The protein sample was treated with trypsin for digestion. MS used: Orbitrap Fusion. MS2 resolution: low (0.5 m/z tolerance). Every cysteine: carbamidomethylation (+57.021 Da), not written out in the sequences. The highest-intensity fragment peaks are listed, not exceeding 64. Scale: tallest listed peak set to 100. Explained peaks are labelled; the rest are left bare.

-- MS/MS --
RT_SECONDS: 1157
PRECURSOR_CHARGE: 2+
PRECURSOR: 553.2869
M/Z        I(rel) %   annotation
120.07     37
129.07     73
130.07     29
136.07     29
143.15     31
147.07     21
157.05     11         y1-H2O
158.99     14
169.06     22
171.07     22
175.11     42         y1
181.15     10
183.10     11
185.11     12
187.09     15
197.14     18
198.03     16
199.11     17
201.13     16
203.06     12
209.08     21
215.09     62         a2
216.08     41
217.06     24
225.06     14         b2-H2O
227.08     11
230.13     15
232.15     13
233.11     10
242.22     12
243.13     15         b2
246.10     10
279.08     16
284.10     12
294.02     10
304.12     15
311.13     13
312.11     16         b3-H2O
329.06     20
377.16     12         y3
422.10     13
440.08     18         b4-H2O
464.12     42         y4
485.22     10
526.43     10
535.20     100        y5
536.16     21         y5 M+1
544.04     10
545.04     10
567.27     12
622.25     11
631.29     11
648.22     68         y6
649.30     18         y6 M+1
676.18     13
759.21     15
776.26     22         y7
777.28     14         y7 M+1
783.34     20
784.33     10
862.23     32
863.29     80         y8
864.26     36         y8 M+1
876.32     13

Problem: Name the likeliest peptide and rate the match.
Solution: ELSQLASAMR
Posterior probability: 0.99

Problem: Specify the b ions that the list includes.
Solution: b2.

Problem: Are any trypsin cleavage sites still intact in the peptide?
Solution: Missed sites: 0.

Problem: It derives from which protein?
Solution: RE57643p (CG3361, Q494L8, Drosophila melanogaster), residues 604 to 613; it is shared, with other genes numbering 1.